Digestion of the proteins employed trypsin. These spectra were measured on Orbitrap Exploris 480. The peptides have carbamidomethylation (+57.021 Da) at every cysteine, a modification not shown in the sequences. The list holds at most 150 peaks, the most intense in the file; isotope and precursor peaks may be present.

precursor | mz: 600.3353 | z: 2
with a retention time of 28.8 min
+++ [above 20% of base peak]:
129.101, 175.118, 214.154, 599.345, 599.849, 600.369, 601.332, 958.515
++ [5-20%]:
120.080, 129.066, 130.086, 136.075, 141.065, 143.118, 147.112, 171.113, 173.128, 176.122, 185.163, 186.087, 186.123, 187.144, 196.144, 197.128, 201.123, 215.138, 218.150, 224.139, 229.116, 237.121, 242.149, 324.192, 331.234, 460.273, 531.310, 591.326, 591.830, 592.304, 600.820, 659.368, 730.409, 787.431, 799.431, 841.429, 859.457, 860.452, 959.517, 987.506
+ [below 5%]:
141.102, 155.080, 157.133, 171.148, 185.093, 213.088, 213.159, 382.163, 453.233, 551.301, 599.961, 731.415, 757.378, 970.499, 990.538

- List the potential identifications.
  QLVEAQAELAK (99%)

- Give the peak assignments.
  129.10 (y_1-H2O); 130.09 (y_1-NH3); 147.11 (y_1); 185.16 (LV-CO internal); 201.12 (y_2-NH3); 213.16 (LV internal); 214.15 (a_2); 218.15 (y_2); 224.14 (b_2-H2O); 229.12 (VE internal); 242.15 (b_2); 324.19 (b_3-NH3); 331.23 (y_3); 453.23 (b_4-NH3); 460.27 (y_4); 531.31 (y_5); 591.33 (p-H2O^2); 591.83 (p-H2O^2 isotope); 659.37 (y_6); 730.41 (y_7); 731.42 (y_7 isotope); 841.43 (y_8-H2O); 859.46 (y_8); 958.52 (y_9); 959.52 (y_9 isotope)